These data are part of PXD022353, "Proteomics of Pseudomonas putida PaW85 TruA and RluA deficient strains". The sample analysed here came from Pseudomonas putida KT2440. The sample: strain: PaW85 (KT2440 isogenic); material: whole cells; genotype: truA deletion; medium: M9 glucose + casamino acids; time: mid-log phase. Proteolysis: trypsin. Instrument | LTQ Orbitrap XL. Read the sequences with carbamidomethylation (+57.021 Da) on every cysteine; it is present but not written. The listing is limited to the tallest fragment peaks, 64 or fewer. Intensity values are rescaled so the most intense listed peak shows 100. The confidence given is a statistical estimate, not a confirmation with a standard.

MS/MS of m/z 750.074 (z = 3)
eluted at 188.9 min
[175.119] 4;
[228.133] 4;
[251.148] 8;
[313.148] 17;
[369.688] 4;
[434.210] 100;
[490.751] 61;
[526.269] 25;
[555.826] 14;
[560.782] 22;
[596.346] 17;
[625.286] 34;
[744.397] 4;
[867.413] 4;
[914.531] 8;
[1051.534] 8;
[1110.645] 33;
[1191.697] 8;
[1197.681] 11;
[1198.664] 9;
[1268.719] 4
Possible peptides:
* ERMAHIELASPVAHIWFLK, 0.90
PTMs: none; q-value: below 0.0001; From protein: DNA-directed RNA polymerase subunit beta' (rpoC, Q88QP1); Position in protein: 100-118
Fragment assignments: 914.531 (y7), 1110.645 (y9), 555.826 (y9²⁺), 1197.681 (y10), 1268.719 (y11), 625.286 (b5), 313.148 (b5²⁺), 369.688 (b6²⁺), 867.413 (b7), 434.210 (b7²⁺), 490.751 (b8²⁺), 1051.534 (b9), 526.269 (b9²⁺), 560.782 (b10-H2O²⁺), 744.397 (precursor-NH3³⁺), 251.148 (HI internal)